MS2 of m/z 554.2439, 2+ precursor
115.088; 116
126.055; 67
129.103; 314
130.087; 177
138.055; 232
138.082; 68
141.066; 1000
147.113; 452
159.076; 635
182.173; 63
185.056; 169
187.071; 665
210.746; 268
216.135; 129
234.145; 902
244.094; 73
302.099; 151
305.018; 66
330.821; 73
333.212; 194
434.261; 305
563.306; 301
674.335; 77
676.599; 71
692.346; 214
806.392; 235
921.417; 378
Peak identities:
  129.103 y1-H2O
  130.087 y1-NH3
  147.113 y1
  159.076 a2
  187.071 b2
  216.135 y2-H2O
  234.145 y2
  244.094 NE internal
  302.099 b3
  333.212 y3
  434.261 y4
  563.306 y5
  674.335 y6-H2O
  692.346 y6
  806.392 y7
  921.417 y8
Plausible peptides:
1) ADDNEETVSK, probability 99%
Formula: C43H70N12O22
Mass error: +0.4 ppm
Explained intensity: 70%
Bond coverage: 8 of 9
Source protein: Adenylate kinase (adk, P16304)
Taxon: Bacillus subtilis
Measured neutral mass: 1106.473 Da
Order taken from the database: A1-D2

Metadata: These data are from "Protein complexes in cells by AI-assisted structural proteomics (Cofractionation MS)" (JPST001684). The analysed material came from Bacillus subtilis subsp. subtilis str. 168. Conditions of this sample: strain: 168. Enzymatic digestion was performed using trypsin. The instrument was Q Exactive.